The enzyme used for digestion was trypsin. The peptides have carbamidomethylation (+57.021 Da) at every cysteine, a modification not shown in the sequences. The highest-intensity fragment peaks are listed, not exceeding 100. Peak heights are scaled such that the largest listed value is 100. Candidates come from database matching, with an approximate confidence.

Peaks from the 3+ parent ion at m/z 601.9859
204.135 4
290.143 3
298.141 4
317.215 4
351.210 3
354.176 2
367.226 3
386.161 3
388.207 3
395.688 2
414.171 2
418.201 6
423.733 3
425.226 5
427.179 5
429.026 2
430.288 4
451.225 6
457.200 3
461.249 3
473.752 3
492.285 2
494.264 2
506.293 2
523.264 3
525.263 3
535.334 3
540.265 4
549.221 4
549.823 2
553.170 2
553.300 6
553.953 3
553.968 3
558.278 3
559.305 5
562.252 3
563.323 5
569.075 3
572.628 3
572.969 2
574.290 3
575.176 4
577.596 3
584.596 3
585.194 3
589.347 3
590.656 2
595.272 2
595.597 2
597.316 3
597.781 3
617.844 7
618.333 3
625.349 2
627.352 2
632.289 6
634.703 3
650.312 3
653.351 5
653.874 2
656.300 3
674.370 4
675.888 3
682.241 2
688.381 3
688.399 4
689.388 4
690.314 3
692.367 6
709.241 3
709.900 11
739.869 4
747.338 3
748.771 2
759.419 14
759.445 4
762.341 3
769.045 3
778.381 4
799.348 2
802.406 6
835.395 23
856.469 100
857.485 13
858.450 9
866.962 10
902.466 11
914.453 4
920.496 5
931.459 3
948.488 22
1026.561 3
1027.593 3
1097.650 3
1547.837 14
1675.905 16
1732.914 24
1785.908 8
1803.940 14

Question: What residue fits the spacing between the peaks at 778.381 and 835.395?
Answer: For a gap of 57.014, the match is glycine (G), with residue mass 57.021.

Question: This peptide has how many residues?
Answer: 18 amino acid residues.

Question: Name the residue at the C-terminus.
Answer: K, that is, lysine.

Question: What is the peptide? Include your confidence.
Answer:
#1 AGQEAIHAGIPAEELLGK, probability 99%

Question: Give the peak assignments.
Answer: 204.135 = y2, 317.215 = y3, 354.176 = b7^2, 386.161 = b4, 418.201 = b9^2, 427.179 = PAEE internal, 451.225 = EAIH internal, 457.200 = b5, 523.264 = b11^2, 540.265 = PAEEL internal, 559.305 = y16^3, 617.844 = y12^2, 653.351 = PAEELL internal, 674.370 = y13^2, 688.381 = y6, 690.314 = b7-NH3, 709.900 = y14^2, 759.419 = y7, 778.381 = b8, 835.395 = b9, 856.469 = y8, 858.450 = y17-NH3^2, 866.962 = y17^2, 920.496 = a10, 931.459 = b10-NH3, 948.488 = b10, 1026.561 = y10, 1547.837 = y15, 1675.905 = y16, 1732.914 = y17, 1803.940 = precursor